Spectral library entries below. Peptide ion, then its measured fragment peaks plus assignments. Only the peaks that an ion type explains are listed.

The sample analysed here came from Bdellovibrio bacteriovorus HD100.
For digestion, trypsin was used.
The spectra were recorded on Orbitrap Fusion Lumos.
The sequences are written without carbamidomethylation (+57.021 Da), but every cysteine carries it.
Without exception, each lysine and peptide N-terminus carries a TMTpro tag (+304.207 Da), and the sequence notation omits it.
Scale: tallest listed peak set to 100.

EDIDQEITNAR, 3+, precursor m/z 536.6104
  1034.500 ... 7.3 = b6
  946.464 ... 5.9 = y8
  905.453 ... 4.6 = b5
  831.428 ... 7.5 = y7
  814.403 ... 9.1 = y7-17
  777.394 ... 28.7 = b4
  703.372 ... 25.6 = y6
  662.368 ... 32.6 = b3
  574.331 ... 40.2 = y5
  549.283 ... 100.0 = b2
  531.273 ... 4.3 = b2-18
  461.246 ... 49.5 = y4
  434.257 ... 10.8 = b1
  407.213 ... 5.0 = y7-18(2+)
  360.199 ... 10.6 = y3
  343.170 ... 5.3 = y3-17
  305.215 ... 5.2 = cleaved tag
Confidence: 99%

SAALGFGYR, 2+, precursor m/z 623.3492
  908.515 ... 68.8 = b7
  854.449 ... 44.3 = y8
  851.491 ... 32.4 = b6
  823.498 ... 19.3 = a6
  783.412 ... 26.3 = y7
  766.383 ... 7.8 = y7-17
  712.376 ... 24.1 = y6
  704.424 ... 100.0 = b5
  695.350 ... 15.3 = y6-17
  647.404 ... 50.1 = b4
  619.407 ... 9.4 = a4
  614.342 ... 28.7 = p-18(2+)
  599.291 ... 35.3 = y5
  582.262 ... 21.1 = y5-17
  542.272 ... 20.4 = y4
  534.319 ... 89.2 = b3
  525.242 ... 24.8 = y4-17
  516.311 ... 5.4 = b3-18
  506.324 ... 16.2 = a3
  463.284 ... 38.8 = b2
  435.289 ... 6.2 = a2
  395.203 ... 20.4 = y3
  392.247 ... 35.0 = b1
  378.176 ... 42.6 = y3-17
  364.251 ... 6.9 = a1
  321.154 ... 34.1 = y2-17
  305.214 ... 13.2 = cleaved tag
  262.118 ... 7.8 = int(GFG)
Confidence: 99%

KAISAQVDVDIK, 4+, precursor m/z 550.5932
  893.524 ... 8.0 = y5
  818.486 ... 11.6 = b10(2+)
  778.502 ... 7.1 = y4
  711.432 ... 40.2 = b8(2+)
  679.430 ... 40.1 = y3
  654.419 ... 8.2 = b7(2+)+i
  653.914 ... 6.7 = b7(2+)
  604.386 ... 72.5 = b6(2+)
  564.405 ... 25.5 = y2
  540.356 ... 48.8 = b5(2+)
  504.838 ... 49.1 = b4(2+)
  495.833 ... 24.1 = b4-18(2+)
  461.323 ... 38.5 = b3(2+)
  451.319 ... 100.0 = y1
  404.780 ... 32.7 = b2(2+)
  369.262 ... 18.4 = b1(2+)
  305.215 ... 16.1 = cleaved tag
Confidence: 99%

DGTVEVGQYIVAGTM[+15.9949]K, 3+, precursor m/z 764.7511
  1367.727 ... 5.2 = b10+i
  1366.718 ... 4.3 = b10
  1253.634 ... 13.9 = b9
  1090.567 ... 42.0 = b8
  1072.553 ... 2.5 = b8-18
  1062.575 ... 4.8 = a8
  1039.617 ... 3.8 = y7
  975.613 ... 3.0 = y7-64
  962.509 ... 18.9 = b7
  926.528 ... 14.1 = y6
  908.518 ... 4.0 = y6-18
  905.488 ... 29.2 = b6
  877.491 ... 2.7 = a6
  862.528 ... 12.9 = y6-64
  827.459 ... 21.1 = y5
  809.450 ... 6.0 = y5-18
  806.420 ... 100.0 = b5
  756.422 ... 34.6 = y4
  738.413 ... 6.1 = y4-18
  699.402 ... 8.9 = y3
  692.424 ... 25.3 = y4-64
  677.378 ... 36.5 = b4
  635.401 ... 8.3 = y3-64
  598.355 ... 13.9 = y2
  578.311 ... 11.9 = b3
  560.303 ... 4.6 = b3-18
  534.356 ... 11.1 = y2-64
  451.319 ... 43.9 = y1
  420.242 ... 8.1 = b1
  369.711 ... 7.3 = y4-18(2+)
  350.204 ... 4.9 = y3(2+)
  349.149 ... 6.3 = int(GQY)
  305.214 ... 8.0 = cleaved tag
  299.681 ... 4.5 = y2(2+)
  285.155 ... 15.9 = int(VGQ)
  277.154 ... 4.5 = int(YI)
  267.682 ... 2.5 = y2-64(2+)
  249.159 ... 5.7 = int(YI-28)
  229.117 ... 2.7 = int(VE)
  136.075 ... 24.9 = Imm-Y
Confidence: 99%

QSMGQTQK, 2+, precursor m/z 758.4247
  1083.576 ... 77.8 = y7
  1065.532 ... 48.0 = b7
  1047.520 ... 9.9 = b7-18
  1037.530 ... 11.1 = a7
  996.547 ... 36.3 = y6
  937.470 ... 34.2 = b6
  919.462 ... 6.6 = b6-18
  865.506 ... 63.6 = y5
  848.478 ... 5.0 = y5-17
  836.424 ... 67.2 = b5
  808.487 ... 12.1 = y4
  749.913 ... 40.5 = p-17(2+)
  749.419 ... 25.8 = p-18(2+)
  708.366 ... 35.3 = b4
  680.426 ... 68.0 = y3
  651.345 ... 48.9 = b3
  633.331 ... 12.6 = b3-18
  623.349 ... 15.2 = a3
  579.378 ... 48.2 = y2
  562.351 ... 8.4 = y2-17
  520.304 ... 49.0 = b2
  492.310 ... 8.3 = a2
  451.319 ... 68.8 = y1
  433.273 ... 100.0 = b1
  405.278 ... 22.5 = a1
  305.214 ... 48.4 = cleaved tag
Confidence: 99%